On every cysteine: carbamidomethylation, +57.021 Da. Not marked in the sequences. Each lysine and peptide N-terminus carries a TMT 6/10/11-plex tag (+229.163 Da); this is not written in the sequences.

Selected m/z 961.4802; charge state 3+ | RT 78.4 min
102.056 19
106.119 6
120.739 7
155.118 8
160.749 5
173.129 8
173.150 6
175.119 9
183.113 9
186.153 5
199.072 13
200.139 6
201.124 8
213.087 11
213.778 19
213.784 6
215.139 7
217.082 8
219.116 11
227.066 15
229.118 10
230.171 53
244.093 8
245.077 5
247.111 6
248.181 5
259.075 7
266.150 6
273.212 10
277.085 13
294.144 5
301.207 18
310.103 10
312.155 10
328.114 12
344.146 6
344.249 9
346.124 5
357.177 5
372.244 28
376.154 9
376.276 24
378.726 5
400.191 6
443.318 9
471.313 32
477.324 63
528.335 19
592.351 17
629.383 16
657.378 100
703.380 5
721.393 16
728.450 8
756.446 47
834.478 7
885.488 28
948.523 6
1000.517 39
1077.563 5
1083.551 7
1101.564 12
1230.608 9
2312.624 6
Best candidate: AAVGEVEDTEM[Oxidation]VESIENLEDTK [0.99]
Error: +1.1 ppm; Explained intensity: 84%; Backbone bonds with an ion: 17 of 21; Protein's organism: Drosophila melanogaster; Neutral mass: 2881.419 Da
Ions assigned: [(102.056, "E immonium"), (173.129, "int SI-CO"), (183.113, "int SI-H2O"), (199.072, "int DT-H2O"), (201.124, "int SI"), (217.082, "int DT"), (219.116, "int M[Oxidation]V-CO"), (227.066, "int ED-H2O"), (229.118, "int EV"), (230.171, "intact tag"), (244.093, "int EN"), (245.077, "int ED"), (247.111, "int M[Oxidation]V"), (259.075, "int EM[Oxidation]-H2O"), (273.212, "a1"), (277.085, "int EM[Oxidation]"), (301.207, "b1"), (328.114, "int EDT-H2O"), (344.146, "int VED"), (344.249, "a2"), (346.124, "int EDT"), (357.177, "int IEN"), (372.244, "b2"), (376.154, "int EM[Oxidation]V"), (376.276, "y1"), (443.318, "a3"), (471.313, "b3"), (477.324, "y2"), (528.335, "b4"), (592.351, "y3"), (629.383, "a5"), (657.378, "b5"), (703.380, "y4-H2O"), (721.393, "y4"), (728.450, "a6"), (756.446, "b6"), (834.478, "y5"), (885.488, "b7"), (948.523, "y6"), (1000.517, "b8"), (1077.563, "y7"), (1083.551, "b9-H2O"), (1101.564, "b9"), (1230.608, "b10")]

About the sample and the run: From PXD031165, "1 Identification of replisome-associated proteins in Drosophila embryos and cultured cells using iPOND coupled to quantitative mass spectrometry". Taxon: Drosophila melanogaster. Conditions of this sample: material: whole embryos; time: 3-5 h after egg laying (post-MZT); extract: iPOND streptavidin pull-down of EdU-labelled nascent chromatin; multiplexed conditions: EdU pulse and thymidine chase replicates. Proteins were proteolysed with trypsin. Note that fragmentation was by HCD.